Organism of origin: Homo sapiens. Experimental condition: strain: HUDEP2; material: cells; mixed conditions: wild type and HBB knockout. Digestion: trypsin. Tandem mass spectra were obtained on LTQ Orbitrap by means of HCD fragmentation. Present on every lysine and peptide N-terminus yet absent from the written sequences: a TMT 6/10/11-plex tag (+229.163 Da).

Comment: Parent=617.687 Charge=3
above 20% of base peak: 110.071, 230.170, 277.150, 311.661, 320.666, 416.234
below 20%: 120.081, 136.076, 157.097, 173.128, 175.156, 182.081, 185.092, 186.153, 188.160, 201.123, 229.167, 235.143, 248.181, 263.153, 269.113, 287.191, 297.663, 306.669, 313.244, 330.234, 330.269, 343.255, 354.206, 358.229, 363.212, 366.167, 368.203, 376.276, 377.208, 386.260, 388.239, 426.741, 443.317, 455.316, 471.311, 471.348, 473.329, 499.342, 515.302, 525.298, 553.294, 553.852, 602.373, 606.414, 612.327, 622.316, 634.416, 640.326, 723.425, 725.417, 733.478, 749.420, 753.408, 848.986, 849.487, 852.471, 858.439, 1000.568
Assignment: GEHSIVYLKPSY, probability 99%
Mods: only the fixed ones; Formula: C81[13C]8H137N17[15N]2O23; Theoretical neutral mass: 1850.0344 Da; Share of listed intensity explained: 66%; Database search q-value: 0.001; Source protein: Peptidyl-prolyl cis-trans isomerase FKBP4 (FKBP4, Q02790); Position in protein: 214-225; Taxon: Homo sapiens; Peptide ends: one end was not made by the enzyme
Assignments: Imm-H 110.071 | Imm-Y 136.076 | int PS-CO 157.097 | int SI-CO 173.128 | y(1) 182.081 | int PS 185.092 | int SI 201.123 | whole tag 230.170 | y(2) 269.113 | b(3)++ 277.150 | b(1) 287.191 | b(4)-H2O++ 311.661 | b(4)++ 320.666 | y(3) 366.167 | b(5)-H2O++ 368.203 | b(5)++ 377.208 | a(2) 388.239 | b(2) 416.234 | b(6)++ 426.741 | int KP 455.316 | int LK 471.348 | a(3) 525.298 | b(3) 553.294 | a(4) 612.327 | b(4)-H2O 622.316 | int YLK 634.416 | b(4) 640.326 | y(4) 723.425 | a(5) 725.417 | int VYLK 733.478 | b(5) 753.408 | b(6) 852.471